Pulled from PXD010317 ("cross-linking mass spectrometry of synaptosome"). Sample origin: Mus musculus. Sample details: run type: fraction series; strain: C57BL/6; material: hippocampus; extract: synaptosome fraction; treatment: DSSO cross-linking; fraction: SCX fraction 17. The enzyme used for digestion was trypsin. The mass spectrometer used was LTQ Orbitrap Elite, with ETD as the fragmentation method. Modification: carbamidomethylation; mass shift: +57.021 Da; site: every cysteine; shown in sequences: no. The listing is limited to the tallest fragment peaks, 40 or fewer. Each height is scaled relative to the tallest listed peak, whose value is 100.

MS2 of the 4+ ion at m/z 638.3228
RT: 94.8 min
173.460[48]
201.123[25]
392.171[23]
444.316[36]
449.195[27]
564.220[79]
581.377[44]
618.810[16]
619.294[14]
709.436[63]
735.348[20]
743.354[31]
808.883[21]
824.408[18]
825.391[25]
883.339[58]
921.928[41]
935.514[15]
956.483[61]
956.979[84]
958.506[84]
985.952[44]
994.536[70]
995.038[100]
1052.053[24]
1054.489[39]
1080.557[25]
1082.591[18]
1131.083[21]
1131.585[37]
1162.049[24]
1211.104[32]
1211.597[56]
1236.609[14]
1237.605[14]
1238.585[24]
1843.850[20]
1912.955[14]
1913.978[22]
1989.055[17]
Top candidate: IVTIHQEPFVYVKPTMSDGTCK, very high, 99%
Modified residues: only the fixed ones
Error: -1.5 ppm
Intensity explained: 62%
Residues the ladder does not order: I1-I4, E7-P8, V10-P14, T15-S17
Explained peaks: z3 392.171, z4 449.195, z5 564.220, z8 883.339, z13++ 735.348, z14++ 808.883, z16++ 921.928, z17++ 985.952, z18++ 1054.489, c4 444.316, c5 581.377, c6 709.436, c9 1082.591, c17++ 994.536, c18++ 1052.053, c19++ 1080.557, c20++ 1131.083, c21++ 1211.104, z16+H 1843.850, c17++ M+1 995.038, c20++ M+1 1131.585, c21++ M+1 1211.597